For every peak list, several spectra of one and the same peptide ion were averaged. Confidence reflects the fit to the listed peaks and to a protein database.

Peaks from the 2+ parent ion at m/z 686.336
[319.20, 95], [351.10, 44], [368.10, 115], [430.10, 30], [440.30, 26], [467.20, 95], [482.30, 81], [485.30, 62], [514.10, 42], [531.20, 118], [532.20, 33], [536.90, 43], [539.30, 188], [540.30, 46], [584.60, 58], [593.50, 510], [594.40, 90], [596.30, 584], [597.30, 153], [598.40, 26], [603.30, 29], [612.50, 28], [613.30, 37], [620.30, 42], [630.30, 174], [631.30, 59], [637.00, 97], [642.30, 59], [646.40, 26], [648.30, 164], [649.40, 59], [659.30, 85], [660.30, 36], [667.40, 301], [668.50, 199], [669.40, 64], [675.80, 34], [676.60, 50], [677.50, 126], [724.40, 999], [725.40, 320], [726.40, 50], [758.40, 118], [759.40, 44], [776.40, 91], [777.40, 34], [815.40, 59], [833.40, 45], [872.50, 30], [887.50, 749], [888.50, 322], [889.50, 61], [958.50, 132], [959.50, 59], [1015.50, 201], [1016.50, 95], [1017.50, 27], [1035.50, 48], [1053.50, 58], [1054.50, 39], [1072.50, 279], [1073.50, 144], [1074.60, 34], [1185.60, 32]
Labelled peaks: {"319.20": "y3 +GSR", "482.30": "y4 +Y", "539.30": "y5 +G", "596.30": "y6 +G", "667.40": "y7 +A", "724.40": "y8 +G", "887.50": "y9 +Y", "958.50": "y10 +A", "1015.50": "y11 +G", "1072.50": "y12 +G", "536.90": "y12(2+)", "1185.60": "y13 +L", "593.50": "y13(2+)", "637.00": "y14(2+) +S", "485.30": "b6", "648.30": "b7 +Y", "776.40": "b9 +GA", "833.40": "b10 +G", "1053.50": "b12 +GY", "467.20": "b6-18", "630.30": "b7-18", "758.40": "b9-18", "815.40": "b10-18", "872.50": "b11-18", "1035.50": "b12-18", "677.50": "p-18(2+)", "540.30": "y5 iso1", "597.30": "y6 iso1", "631.30": "b7-18 iso1", "725.40": "y8 iso1", "759.40": "b9-18 iso1", "777.40": "b9 iso1", "888.50": "y9 iso1", "959.50": "y10 iso1", "1016.50": "y11 iso1", "1073.50": "y12 iso1"}
What it could be:
1. VSLGGAYGAGGYGSR	firm, 99%
PTMs: none
Chemical formula: C59H90N18O20
Theoretical neutral mass: 1370.6579 Da
Share of listed intensity explained: 81%
Backbone bonds with an ion: 12 of 14
Protein match: Keratin, type II cytoskeletal 5 (Krt5, Q6P6Q2)
Residues: 45-59
Organism: Rattus norvegicus
Order not shown by the fragments: G13-R15

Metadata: Source species: Rattus norvegicus. The experiment used CID for fragmentation. Fragment tolerance: 0.5 m/z.